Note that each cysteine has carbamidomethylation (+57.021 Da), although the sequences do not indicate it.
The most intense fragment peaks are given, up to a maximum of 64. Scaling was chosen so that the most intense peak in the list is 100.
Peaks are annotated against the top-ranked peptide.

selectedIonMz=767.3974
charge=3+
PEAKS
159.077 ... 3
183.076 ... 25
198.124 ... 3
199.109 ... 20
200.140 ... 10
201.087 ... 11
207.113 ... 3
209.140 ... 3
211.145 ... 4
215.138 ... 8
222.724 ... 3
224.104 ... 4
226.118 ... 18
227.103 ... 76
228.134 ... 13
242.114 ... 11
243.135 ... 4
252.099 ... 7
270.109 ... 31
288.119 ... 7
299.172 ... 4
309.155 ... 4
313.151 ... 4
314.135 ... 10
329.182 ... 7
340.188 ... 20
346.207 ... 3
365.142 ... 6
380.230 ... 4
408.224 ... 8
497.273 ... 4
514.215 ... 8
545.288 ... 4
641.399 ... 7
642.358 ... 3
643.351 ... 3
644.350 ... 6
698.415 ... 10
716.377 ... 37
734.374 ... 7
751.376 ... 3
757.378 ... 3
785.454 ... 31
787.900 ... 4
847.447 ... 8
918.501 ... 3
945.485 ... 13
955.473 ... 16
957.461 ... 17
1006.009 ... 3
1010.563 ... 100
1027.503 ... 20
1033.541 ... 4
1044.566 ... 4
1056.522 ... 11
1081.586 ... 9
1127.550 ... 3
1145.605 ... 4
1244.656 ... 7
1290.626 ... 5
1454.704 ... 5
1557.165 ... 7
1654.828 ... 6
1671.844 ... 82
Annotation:
1010.563  y10
785.454  y8
957.461  b10
955.473  b20-H2O^2
242.114  SGP internal
1056.522  b11
698.415  y7
1081.586  y11
1244.656  y12
641.399  y6
1290.626  b13
497.273  b5-NH3
313.151  PQS internal
224.104  SGP-H2O internal
198.124  b4-H2O^2
757.378  b8
642.358  b7
Peptide: GLKNTGADAEVYAPQSGPNGLIK (90%)
Formula: C100H162N28O34
Precursor mass error: -4.5 ppm
Bond coverage: 9 of 22
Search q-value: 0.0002
Protein's organism: Verticillium dahliae
Observed mass: 2299.170 Da

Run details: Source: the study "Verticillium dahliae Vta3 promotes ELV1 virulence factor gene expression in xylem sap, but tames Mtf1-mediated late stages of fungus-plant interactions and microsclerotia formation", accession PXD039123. Taxon: Verticillium dahliae JR2. The digesting enzyme was trypsin. Acquisition instrument: Q Exactive HF. These are deconvoluted peaks, so an ion of higher charge, the precursor included, can appear at its 1+ m/z.